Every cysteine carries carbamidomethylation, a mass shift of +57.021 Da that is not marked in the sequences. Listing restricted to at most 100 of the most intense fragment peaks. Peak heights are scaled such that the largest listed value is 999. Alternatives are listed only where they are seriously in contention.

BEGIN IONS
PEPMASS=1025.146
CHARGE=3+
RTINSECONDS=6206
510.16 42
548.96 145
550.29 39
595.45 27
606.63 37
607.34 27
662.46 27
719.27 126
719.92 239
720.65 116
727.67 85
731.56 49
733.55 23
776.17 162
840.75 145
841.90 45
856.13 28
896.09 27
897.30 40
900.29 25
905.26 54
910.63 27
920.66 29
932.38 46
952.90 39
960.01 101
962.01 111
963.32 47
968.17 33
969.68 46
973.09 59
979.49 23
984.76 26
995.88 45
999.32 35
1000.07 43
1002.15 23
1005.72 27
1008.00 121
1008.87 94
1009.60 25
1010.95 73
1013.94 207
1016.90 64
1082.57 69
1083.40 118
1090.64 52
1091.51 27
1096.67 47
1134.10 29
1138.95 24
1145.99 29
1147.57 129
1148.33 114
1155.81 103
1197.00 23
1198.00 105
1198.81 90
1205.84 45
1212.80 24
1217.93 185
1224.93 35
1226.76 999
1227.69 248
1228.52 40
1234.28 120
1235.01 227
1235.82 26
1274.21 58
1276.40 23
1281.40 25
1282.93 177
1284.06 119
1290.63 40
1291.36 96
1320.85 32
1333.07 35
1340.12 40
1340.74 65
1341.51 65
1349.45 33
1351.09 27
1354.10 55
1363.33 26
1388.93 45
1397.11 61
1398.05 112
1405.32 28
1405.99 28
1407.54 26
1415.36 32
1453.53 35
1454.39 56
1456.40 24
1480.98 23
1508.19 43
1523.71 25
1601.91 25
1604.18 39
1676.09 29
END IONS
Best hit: no peptide assigned
Precursor neutral mass: 3072.416 Da

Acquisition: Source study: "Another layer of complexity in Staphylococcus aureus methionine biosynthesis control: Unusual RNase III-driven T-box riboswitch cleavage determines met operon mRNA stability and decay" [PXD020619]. Biological source: Staphylococcus aureus subsp. aureus str. Newman. Conditions of this sample: strain: Newman; material: cells; medium: chemically defined medium without methionine; treatment: methionine addition after methionine deprivation; dose: 10 mM methionine; time: 60 min after methionine addition; method: Orbitrap Elite, label-free. The protease here was trypsin. Fragmentation by CID. Fragment m/z values are accurate only to about 0.5.